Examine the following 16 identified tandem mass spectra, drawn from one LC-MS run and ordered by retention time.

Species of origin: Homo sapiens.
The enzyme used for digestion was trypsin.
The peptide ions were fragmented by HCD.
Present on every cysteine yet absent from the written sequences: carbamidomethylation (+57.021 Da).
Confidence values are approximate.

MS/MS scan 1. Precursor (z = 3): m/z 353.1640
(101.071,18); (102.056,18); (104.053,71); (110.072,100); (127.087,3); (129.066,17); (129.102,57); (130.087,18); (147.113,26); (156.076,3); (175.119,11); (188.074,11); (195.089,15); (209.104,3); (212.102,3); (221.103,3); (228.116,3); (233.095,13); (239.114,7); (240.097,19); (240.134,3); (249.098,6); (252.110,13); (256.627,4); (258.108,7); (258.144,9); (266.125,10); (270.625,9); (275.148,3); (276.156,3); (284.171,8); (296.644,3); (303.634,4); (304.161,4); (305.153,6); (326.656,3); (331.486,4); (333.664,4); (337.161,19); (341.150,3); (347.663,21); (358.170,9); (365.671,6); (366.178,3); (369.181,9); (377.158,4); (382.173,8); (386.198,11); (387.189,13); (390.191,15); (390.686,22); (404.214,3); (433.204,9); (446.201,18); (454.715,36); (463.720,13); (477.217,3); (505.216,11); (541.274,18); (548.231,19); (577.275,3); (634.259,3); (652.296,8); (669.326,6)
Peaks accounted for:
147.113,y1 +K
276.156,y2 +E
404.214,y3 +Q
541.274,y4 +H
669.326,y5 +Q
463.720,y7(2+) +EQ
129.102,y1-H2O
130.087,y1-NH3
258.144,y2-H2O
387.189,y3-NH3
326.656,y5-NH3(2+)
390.191,y6-H2O(2+)
390.686,y6-NH3(2+)
454.715,y7-H2O(2+)
233.095,a2
240.097,internal EQ-H2O
258.108,internal EQ
266.125,internal QH
101.071,imm Q
102.056,imm E
104.053,imm M
110.072,imm H
Peptide: MEQQHQEK
Confidence in the match: 99%
Mods: none | Monoisotopic mass: 1056.4658 Da

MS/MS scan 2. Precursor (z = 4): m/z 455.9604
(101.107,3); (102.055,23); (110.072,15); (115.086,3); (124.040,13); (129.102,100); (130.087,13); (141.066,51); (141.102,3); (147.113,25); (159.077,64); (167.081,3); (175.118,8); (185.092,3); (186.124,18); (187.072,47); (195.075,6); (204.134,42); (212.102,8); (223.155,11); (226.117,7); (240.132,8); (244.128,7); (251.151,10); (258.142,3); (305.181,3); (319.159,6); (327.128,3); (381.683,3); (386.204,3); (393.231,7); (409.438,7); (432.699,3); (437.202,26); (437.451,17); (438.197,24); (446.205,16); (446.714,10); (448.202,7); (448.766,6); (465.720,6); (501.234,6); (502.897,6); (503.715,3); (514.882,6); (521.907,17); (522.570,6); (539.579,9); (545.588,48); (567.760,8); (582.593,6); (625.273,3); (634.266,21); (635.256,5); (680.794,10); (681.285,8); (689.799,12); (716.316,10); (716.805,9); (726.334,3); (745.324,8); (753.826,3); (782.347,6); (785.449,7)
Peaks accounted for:
147.113,y1 +K
204.134,y2 +G
319.159,y3 +D
448.202,y4 +E
634.266,y6 +GE
381.683,y7(2+) +K
446.205,y8(2+) +E
503.715,y9(2+) +D
567.760,y10(2+) +K
625.273,y11(2+) +D
689.799,y12(2+) +E
502.897,y13(3+) +K
782.347,y14(2+) +G
521.907,y14(3+)
545.588,y15(3+) +A
187.072,b2 +GE
465.720,b9(2+)
129.102,y1-H2O
130.087,y1-NH3
186.124,y2-H2O
745.324,y7-NH3
437.202,y8-H2O(2+)
680.794,y12-H2O(2+)
681.285,y12-NH3(2+)
159.077,a2
240.132,internal KE-H2O
244.128,internal DK
258.142,internal KE
386.204,internal EAGK
101.107,imm K
102.055,imm E
Peptide: GEAGKEDKDEKGEEDGK
Confidence in the match: 99%
Mods: none | Monoisotopic mass: 1819.8072 Da

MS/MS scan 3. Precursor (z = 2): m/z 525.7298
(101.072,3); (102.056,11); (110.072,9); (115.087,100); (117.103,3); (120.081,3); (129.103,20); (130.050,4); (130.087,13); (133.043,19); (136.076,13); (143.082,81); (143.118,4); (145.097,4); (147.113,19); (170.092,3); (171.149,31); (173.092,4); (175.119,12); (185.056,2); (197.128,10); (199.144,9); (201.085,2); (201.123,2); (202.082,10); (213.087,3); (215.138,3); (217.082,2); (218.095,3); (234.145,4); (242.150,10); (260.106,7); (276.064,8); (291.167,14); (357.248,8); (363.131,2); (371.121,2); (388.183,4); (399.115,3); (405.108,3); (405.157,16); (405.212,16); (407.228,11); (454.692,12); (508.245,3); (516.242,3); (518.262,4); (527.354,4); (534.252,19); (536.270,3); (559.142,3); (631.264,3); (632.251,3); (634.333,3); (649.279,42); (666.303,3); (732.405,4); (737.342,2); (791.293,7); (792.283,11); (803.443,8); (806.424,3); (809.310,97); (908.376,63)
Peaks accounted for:
147.113,y1 +K
234.145,y2 +S
291.167,y3 +G
405.212,y4 +N
534.252,y5 +E
649.279,y6 +D
809.310,y7 +C
405.157,y7(2+)
908.376,y8 +V
454.692,y8(2+)
143.082,b1 +(carb)-V
242.150,b2 +V
129.103,y1-H2O
130.087,y1-NH3
388.183,y4-NH3
516.242,y5-H2O
631.264,y6-H2O
632.251,y6-NH3
791.293,y7-H2O
792.283,y7-NH3
115.087,a1
260.106,internal VC
276.064,internal CD
405.108,internal CDE
102.056,imm E
133.043,imm C(cam)
Peptide: (carb)-VVCDENGSK
Confidence in the match: 99%
Mods: carbamylation on the N-terminus | Monoisotopic mass: 1049.4448 Da

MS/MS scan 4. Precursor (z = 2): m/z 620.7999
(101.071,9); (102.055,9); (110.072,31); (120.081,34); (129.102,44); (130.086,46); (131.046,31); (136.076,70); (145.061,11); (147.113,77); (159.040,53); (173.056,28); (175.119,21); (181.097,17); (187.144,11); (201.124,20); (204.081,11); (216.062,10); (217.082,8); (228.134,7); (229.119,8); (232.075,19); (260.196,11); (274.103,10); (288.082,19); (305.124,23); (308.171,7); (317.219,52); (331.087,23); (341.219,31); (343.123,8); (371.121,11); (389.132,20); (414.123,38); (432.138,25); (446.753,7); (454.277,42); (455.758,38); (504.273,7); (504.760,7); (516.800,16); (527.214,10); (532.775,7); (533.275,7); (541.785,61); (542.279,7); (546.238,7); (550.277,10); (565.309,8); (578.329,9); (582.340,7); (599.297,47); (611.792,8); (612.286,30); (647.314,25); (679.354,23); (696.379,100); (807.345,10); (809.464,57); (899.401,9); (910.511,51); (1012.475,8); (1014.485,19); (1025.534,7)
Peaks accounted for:
147.113,y1 +K
260.196,y2 +I
317.219,y3 +G
454.277,y4 +H
582.340,y5 +Q
696.379,y6 +N
809.464,y7 +L
910.511,y8 +T
455.758,y8(2+)
1025.534,y9 +D
541.785,y10(2+) +G
159.040,b1 +(carb)-D
216.062,b2 +G
331.087,b3 +D
432.138,b4 +T
129.102,y1-H2O
130.086,y1-NH3
565.309,y5-NH3
679.354,y6-NH3
446.753,y8-H2O(2+)
504.273,y9-H2O(2+)
504.760,y9-NH3(2+)
532.775,y10-H2O(2+)
533.275,y10-NH3(2+)
414.123,b4-H2O
527.214,b5-H2O
131.046,a1
611.792,parent-H2O(2+)
612.286,parent-NH3(2+)
145.061,internal GD-CO
173.056,internal GD
217.082,internal DT
228.134,internal LN
274.103,internal GDT
308.171,internal HGI
101.071,imm Q
110.072,imm H
Peptide: (carb)-DGDTLNQHGIK
Confidence in the match: 99%
Mods: carbamylation on the N-terminus | Monoisotopic mass: 1239.5844 Da

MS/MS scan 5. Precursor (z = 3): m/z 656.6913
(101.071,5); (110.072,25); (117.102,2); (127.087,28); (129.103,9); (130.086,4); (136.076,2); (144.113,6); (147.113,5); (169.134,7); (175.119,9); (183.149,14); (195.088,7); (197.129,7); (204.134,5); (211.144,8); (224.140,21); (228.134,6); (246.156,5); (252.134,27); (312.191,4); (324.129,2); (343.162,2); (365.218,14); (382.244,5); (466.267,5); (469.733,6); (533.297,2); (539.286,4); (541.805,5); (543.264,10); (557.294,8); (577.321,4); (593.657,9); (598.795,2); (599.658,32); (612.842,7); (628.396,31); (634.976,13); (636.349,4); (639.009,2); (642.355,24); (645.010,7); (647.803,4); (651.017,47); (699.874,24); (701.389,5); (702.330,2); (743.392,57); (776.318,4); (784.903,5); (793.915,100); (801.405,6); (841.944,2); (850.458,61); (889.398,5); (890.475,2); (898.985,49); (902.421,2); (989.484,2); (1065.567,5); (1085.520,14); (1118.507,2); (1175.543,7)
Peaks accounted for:
175.119,y1 +R
701.389,y6
541.805,y9(2+) +PQR
577.321,y10(2+) +A
612.842,y11(2+) +A
699.874,y13(2+) +SS
743.392,y14(2+) +S
793.915,y15(2+) +T
850.458,y16(2+) +L
898.985,y17(2+) +P
599.658,y17(3+)
382.244,b3 +(carb)-KPL
1065.567,y9-NH3
533.297,y9-NH3(2+)
784.903,y15-H2O(2+)
841.944,y16-NH3(2+)
890.475,y17-NH3(2+)
252.134,b2-NH3
365.218,b3-NH3
466.267,b4-NH3
144.113,a1
651.017,parent-NH3(3+)
183.149,internal PL-CO
211.144,internal PL
312.191,internal PLT
101.071,imm Q
Peptide: (carb)-KPLTSSSAAPQRPISTQR
Confidence in the match: 95%
Mods: carbamylation on the N-terminus | Monoisotopic mass: 1967.0548 Da

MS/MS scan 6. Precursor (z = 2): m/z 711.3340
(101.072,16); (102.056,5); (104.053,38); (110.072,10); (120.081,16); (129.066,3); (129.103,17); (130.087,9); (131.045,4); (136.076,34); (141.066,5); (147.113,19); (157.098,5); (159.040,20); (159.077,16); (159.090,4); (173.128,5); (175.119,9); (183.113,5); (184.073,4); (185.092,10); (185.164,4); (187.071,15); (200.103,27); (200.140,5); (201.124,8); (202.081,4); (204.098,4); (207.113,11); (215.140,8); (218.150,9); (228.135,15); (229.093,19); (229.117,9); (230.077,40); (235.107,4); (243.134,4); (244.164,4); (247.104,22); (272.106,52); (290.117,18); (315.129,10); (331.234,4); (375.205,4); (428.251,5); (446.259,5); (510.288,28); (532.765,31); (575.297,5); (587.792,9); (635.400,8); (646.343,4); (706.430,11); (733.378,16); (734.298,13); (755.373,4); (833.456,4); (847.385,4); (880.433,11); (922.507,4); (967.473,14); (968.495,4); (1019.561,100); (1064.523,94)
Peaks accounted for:
147.113,y1 +K
218.150,y2 +A
331.234,y3 +I
446.259,y4 +D
575.297,y5 +E
646.343,y6 +A
733.378,y7 +S
880.433,y8 +F
967.473,y9 +S
1064.523,y10 +P
532.765,y10(2+)
159.040,b1 +(carb)-D
230.077,b2 +A
129.103,y1-H2O
130.087,y1-NH3
200.140,y2-H2O
201.124,y2-NH3
428.251,y4-H2O
587.792,y11-H2O(2+)
131.045,a1
202.081,a2
101.072,imm Q
102.056,imm E
120.081,imm F
Peptide: (carb)-DAQPSFSAEDIAK
Confidence in the match: 99%
Mods: carbamylation on the N-terminus | Monoisotopic mass: 1420.6470 Da

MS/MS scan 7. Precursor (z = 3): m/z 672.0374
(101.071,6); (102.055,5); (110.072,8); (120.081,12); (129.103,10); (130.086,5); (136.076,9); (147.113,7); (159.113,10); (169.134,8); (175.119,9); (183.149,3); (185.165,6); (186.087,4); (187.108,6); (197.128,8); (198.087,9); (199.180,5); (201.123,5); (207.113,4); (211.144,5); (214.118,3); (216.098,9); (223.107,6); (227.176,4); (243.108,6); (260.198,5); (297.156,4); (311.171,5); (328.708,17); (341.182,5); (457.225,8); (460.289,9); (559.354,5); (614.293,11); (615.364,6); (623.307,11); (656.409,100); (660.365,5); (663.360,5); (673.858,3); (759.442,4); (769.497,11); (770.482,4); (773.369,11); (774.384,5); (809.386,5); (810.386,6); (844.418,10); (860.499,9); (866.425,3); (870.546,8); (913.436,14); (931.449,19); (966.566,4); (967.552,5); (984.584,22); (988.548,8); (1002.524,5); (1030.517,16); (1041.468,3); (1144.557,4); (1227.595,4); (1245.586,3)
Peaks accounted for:
175.119,y1 +R
460.289,y4 +VVS
559.354,y5 +V
656.409,y6 +P
328.708,y6(2+)
769.497,y7 +L
870.546,y8 +T
984.584,y9 +N
844.418,b8
931.449,b9 +S
1030.517,b10 +V
1144.557,b11 +N
623.307,b12(2+) +T
966.566,y9-H2O
967.552,y9-NH3
913.436,b9-H2O
457.225,b9-H2O(2+)
1227.595,b12-H2O
102.055,a1
1002.524,a10
159.113,internal SV-CO
169.134,internal PV-CO
183.149,internal LP-CO
187.108,internal SV
197.128,internal PV
198.087,internal NT-H2O
201.123,internal LS
211.144,internal LP
214.118,internal VN
216.098,internal NT
Peptide: ERTLSADASVNTLPVVVSR
Confidence in the match: 99%
Mods: none | Monoisotopic mass: 2013.0855 Da

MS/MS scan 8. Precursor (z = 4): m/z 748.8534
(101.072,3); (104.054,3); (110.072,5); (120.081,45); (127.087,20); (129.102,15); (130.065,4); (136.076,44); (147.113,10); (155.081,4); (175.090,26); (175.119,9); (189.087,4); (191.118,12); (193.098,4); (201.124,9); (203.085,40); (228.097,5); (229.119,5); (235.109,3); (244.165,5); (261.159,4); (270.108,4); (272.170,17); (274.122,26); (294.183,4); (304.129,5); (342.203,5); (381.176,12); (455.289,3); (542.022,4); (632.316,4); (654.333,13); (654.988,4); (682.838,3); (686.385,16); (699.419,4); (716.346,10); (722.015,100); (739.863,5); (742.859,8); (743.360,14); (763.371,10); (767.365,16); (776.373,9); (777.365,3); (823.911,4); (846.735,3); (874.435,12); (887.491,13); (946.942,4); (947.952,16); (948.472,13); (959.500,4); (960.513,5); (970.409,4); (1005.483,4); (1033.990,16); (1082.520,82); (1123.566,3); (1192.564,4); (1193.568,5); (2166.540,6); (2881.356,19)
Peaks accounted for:
175.119,y1 +R
272.170,y2 +P
767.365,y14(2+)
823.911,y15(2+) +I
874.435,y16(2+) +T
632.316,y17(3+) +F
1005.483,y18(2+) +D
1033.990,y19(2+) +G
1082.520,y20(2+) +P
722.015,y20(3+)
776.373,y21(3+) +Y
1192.564,y22(2+) +G
203.085,b2 +AM
274.122,b3 +A
175.090,a2
127.087,internal PG-CO
155.081,internal PG
189.087,internal ST
235.109,internal FS
270.108,internal PGD
101.072,imm Q
104.054,imm M
110.072,imm H
120.081,imm F
136.076,imm Y
Peptide: AMAFSTGYPGDFTIPRPSGGGVHCQEPR
Confidence in the match: 90%
Mods: only the fixed ones | Monoisotopic mass: 2991.3756 Da

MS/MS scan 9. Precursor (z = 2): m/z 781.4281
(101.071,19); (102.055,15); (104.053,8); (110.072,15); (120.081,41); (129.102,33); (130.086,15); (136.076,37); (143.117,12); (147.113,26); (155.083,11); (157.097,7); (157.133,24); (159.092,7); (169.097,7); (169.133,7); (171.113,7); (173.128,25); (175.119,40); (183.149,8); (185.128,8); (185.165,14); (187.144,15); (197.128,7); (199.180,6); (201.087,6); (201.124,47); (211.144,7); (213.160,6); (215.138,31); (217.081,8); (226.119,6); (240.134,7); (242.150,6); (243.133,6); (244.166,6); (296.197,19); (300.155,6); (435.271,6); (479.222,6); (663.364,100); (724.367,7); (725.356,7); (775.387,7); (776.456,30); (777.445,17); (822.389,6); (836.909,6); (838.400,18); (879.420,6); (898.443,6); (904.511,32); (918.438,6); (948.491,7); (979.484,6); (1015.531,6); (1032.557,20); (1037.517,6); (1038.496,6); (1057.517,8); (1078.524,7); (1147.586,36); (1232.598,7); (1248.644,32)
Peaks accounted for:
175.119,y1 +R
435.271,y3 +FI
663.364,y5 +PM
776.456,y6 +L
904.511,y7 +Q
1032.557,y8 +Q
1147.586,y9 +D
1248.644,y10 +T
201.124,b2 +LS
1015.531,y8-NH3
296.197,b3-H2O
173.128,a2
183.149,internal LP-CO
187.144,internal IT-CO
197.128,internal IT-H2O
211.144,internal LP
215.138,internal IT
217.081,internal TD
242.150,internal QL
101.071,imm Q
104.053,imm M
120.081,imm F
Peptide: LSITDQQLPMFIR
Confidence in the match: 99%
Mods: none | Monoisotopic mass: 1560.8334 Da

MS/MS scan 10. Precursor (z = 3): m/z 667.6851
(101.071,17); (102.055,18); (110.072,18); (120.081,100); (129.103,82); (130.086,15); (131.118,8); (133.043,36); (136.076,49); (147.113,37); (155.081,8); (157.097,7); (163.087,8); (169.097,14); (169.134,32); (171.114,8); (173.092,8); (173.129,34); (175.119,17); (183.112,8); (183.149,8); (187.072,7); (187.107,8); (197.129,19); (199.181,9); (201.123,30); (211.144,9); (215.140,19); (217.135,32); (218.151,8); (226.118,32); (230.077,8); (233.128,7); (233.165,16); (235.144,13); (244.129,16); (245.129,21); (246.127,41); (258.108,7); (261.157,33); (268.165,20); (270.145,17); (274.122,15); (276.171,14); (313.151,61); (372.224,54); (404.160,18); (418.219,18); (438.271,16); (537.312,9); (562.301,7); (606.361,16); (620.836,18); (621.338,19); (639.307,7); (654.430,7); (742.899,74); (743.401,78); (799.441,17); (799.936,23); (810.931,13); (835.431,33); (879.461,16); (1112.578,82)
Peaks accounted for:
147.113,y1 +K
218.151,y2 +A
372.224,y4 +PG
1112.578,y10
620.836,y11(2+) +K
742.899,y13(2+) +PF
799.441,y14(2+) +I
879.461,y15(2+) +C
244.129,b2 +(carb)-SL
404.160,b3 +C
129.103,y1-H2O
130.086,y1-NH3
201.123,y2-NH3
226.118,b2-H2O
101.071,imm Q
102.055,imm E
120.081,imm F
133.043,imm C(cam)
621.338,y11(2+)+i
743.401,y13(2+)+i
799.936,y14(2+)+i
Peptide: (carb)-SLCIPFKPLCELQPGAK
Confidence in the match: 99%
Mods: carbamylation on the N-terminus | Monoisotopic mass: 2000.0223 Da

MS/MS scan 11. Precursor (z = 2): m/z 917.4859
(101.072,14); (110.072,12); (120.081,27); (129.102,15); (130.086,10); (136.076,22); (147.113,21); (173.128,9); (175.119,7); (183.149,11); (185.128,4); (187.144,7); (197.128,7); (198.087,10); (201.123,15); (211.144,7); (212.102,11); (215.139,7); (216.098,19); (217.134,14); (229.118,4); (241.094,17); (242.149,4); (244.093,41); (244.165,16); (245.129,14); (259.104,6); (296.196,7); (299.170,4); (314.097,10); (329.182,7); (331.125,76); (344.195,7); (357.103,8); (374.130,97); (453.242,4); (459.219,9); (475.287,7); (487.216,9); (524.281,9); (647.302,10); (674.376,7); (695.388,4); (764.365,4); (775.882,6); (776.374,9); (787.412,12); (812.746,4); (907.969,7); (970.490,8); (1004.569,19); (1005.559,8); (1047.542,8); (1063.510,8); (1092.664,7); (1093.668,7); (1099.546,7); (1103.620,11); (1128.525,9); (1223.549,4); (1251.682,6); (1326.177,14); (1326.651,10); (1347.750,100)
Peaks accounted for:
147.113,y1 +K
475.287,y4 +NTL
1004.569,y9
1103.620,y10 +V
1347.750,y12 +PF
674.376,y12(2+)
259.104,b2 +(carb)-SQ
374.130,b3 +D
487.216,b4 +I
129.102,y1-H2O
130.086,y1-NH3
241.094,b2-H2O
357.103,b3-NH3
459.219,a4
329.182,internal INT
344.195,internal PFV
647.302,internal PFVSTD
101.072,imm Q
120.081,imm F
Peptide: (carb)-SQDIPFVSTDIINTLK
Confidence in the match: 90%
Mods: carbamylation on the N-terminus | Monoisotopic mass: 1832.9520 Da

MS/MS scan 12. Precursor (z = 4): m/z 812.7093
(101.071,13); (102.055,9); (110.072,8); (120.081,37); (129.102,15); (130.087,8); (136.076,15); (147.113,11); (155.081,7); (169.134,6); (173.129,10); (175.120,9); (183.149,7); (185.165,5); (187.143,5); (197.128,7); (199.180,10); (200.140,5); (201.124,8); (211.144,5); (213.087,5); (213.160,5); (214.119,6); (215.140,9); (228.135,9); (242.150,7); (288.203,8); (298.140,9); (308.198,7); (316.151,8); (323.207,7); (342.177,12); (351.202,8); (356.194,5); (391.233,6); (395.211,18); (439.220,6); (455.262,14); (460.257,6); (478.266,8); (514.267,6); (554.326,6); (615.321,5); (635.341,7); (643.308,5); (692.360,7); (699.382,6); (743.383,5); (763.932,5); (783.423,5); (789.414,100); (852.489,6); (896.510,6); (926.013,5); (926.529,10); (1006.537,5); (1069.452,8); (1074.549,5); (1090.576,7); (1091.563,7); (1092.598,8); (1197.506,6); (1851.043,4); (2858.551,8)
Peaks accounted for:
147.113,y1 +K
439.220,y3 +YE
635.341,y5 +PV
692.360,y6 +G
789.414,y7 +P
395.211,y7(2+)
1090.576,y10 +TSL
699.382,y13(2+) +PPL
1006.537,y18(2+)
214.119,b2 +VN
342.177,b3 +Q
455.262,b4 +L
554.326,b5 +V
783.423,b7 +QT
896.510,b8 +L
852.489,b15(2+)
1851.043,b16 +F
926.013,b16(2+)
129.102,y1-H2O
130.087,y1-NH3
155.081,internal PG
169.134,internal PV-CO
173.129,internal SL-CO
183.149,internal PL-CO
185.165,internal LV-CO
187.143,internal TL-CO
197.128,internal PV
200.140,internal VQ-CO
201.124,internal SL
211.144,internal PL
213.087,internal PD
213.160,internal LV
215.140,internal TL
228.135,internal VQ
242.150,internal QL
308.198,internal PPL
351.202,internal PGPV
356.194,internal NQL
514.267,internal PGPVY
615.321,internal PDRVF
643.308,internal PGPVYE
101.071,imm Q
102.055,imm E
120.081,imm F
136.076,imm Y
Peptide: VNQLVQTLIVQPDRVFPPLTSLPGPVYEK
Confidence in the match: 99%
Mods: none | Monoisotopic mass: 3246.8016 Da

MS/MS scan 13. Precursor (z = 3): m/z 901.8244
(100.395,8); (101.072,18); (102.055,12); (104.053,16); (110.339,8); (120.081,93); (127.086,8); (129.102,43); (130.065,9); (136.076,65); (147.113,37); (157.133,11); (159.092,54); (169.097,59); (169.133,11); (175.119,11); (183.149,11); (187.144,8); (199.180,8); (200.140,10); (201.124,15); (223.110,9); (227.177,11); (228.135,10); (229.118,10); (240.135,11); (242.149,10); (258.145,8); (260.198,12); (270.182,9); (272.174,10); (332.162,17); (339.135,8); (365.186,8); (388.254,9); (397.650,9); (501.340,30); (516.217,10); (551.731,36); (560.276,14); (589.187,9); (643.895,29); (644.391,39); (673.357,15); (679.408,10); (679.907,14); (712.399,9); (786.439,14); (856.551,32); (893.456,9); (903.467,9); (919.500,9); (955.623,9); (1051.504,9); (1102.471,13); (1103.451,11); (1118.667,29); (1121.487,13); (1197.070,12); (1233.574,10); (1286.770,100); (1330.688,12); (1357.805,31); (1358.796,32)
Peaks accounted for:
147.113,y1 +K
260.198,y2 +L
388.254,y3 +Q
501.340,y4 +I
856.551,y7 +ELL
955.623,y8 +V
1118.667,y9 +Y
1286.770,y11 +PA
643.895,y11(2+)
1357.805,y12 +A
679.408,y12(2+)
1233.574,b11
129.102,y1-H2O
1102.471,b10-H2O
1103.451,b10-NH3
169.097,internal AP
199.180,internal LI-CO
201.124,internal SL
227.177,internal LI
229.118,internal VE
240.135,internal APA
242.149,internal IQ
332.162,internal SLM
560.276,internal PAYVE
673.357,internal PAYVEL
101.072,imm Q
102.055,imm E
104.053,imm M
136.076,imm Y
159.092,imm W
644.391,y11(2+)+i
679.907,y12(2+)+i
Peptide: SDWNNSLMTALIAPAYVELLIQLK
Confidence in the match: 90%
Mods: none | Monoisotopic mass: 2702.4353 Da

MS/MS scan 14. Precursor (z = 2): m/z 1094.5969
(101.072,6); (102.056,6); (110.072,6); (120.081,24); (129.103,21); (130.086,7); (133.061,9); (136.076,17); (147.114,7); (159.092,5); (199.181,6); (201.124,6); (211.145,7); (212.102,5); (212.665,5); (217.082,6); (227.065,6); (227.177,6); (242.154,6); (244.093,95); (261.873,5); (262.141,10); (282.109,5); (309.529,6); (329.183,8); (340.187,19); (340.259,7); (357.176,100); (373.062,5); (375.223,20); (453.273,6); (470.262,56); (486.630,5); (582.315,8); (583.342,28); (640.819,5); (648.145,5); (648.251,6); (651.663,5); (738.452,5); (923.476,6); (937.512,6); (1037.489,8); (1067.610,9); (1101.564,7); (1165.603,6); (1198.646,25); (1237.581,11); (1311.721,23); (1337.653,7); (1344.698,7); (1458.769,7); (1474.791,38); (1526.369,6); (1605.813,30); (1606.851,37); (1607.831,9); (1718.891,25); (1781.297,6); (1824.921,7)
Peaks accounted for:
147.114,y1 +K
262.141,y2 +D
375.223,y3 +L
738.452,y6 +HLI
1067.610,y9 +DLT
1198.646,y10 +M
1311.721,y11 +L
1474.791,y12 +Y
1605.813,y13 +M
1718.891,y14 +L
244.093,b2 +DQ
357.176,b3 +L
470.262,b4 +L
583.342,b5 +L
129.103,y1-H2O
130.086,y1-NH3
227.065,b2-NH3
329.183,a3
199.181,internal LL-CO
227.177,internal LL
340.259,internal LLL
101.072,imm Q
110.072,imm H
136.076,imm Y
Peptide: DQLLLMYLMDLTHLILDK
Confidence in the match: 99%
Mods: none | Monoisotopic mass: 2187.1683 Da

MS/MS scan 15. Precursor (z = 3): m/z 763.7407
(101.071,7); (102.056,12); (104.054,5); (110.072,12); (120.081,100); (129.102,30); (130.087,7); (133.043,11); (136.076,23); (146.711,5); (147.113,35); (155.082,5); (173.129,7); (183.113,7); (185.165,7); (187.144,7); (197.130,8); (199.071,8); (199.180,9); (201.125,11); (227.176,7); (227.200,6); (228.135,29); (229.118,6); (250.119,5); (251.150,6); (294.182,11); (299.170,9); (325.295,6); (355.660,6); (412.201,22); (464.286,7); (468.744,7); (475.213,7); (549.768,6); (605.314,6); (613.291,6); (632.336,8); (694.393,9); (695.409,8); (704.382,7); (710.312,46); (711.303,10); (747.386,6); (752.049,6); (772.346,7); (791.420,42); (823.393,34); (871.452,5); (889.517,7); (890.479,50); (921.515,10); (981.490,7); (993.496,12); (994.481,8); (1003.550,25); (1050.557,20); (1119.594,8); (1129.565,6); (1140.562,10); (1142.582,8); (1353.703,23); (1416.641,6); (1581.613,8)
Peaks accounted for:
147.113,y1 +K
294.182,y2 +F
197.130,y3(2+) +V
464.286,y4 +A
694.393,y6 +MV
921.515,y8 +NL
1050.557,y9 +E
1353.703,y12 +GFV
251.150,b2 +HI
710.312,b6
355.660,b6(2+)
823.393,b7 +I
412.201,b7(2+)
468.744,b8(2+) +L
993.496,b9 +G
1140.562,b10 +F
129.102,y1-H2O
130.087,y1-NH3
173.129,internal IS-CO
183.113,internal IS-H2O
199.180,internal IL-CO
201.125,internal IS
227.176,internal IL
228.135,internal NL
229.118,internal VE
101.071,imm Q
102.056,imm E
104.054,imm M
110.072,imm H
120.081,imm F
Peptide: HISDEQILGFVENLMVAVFK
Confidence in the match: 99%
Mods: none | Monoisotopic mass: 2288.1875 Da

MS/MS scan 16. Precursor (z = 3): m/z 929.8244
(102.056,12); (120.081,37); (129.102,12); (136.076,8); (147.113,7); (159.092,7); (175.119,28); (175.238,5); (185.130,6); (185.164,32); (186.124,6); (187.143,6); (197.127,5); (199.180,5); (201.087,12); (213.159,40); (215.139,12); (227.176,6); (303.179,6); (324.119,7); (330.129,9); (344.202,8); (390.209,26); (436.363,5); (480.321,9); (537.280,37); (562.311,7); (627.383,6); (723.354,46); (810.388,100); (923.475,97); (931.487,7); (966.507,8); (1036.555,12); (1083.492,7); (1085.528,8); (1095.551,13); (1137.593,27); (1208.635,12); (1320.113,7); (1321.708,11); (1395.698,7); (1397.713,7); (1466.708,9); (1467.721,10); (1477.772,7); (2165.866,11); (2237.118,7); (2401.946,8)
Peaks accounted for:
175.119,y1 +R
303.179,y2 +Q
390.209,y3 +S
537.280,y4 +F
723.354,y5 +W
810.388,y6 +S
923.475,y7 +L
1036.555,y8 +I
1137.593,y9 +T
1395.698,y11 +EE
1466.708,y12 +A
213.159,b2 +VL
344.202,b3 +M
562.311,b5 +AF
966.507,b8 +YQL
1095.551,b9 +E
1208.635,b10 +I
1321.708,b11 +L
185.164,a2
185.130,internal LA
187.143,internal TI-CO
197.127,internal TI-H2O
199.180,internal IL-CO
201.087,internal AE
215.139,internal TI
227.176,internal IL
330.129,internal AEE
102.056,imm E
120.081,imm F
136.076,imm Y
159.092,imm W
1467.721,y12+i
Peptide: VLMAFYQLEILAEETILSWFSQR
Confidence in the match: 99%
Mods: none | Monoisotopic mass: 2786.4353 Da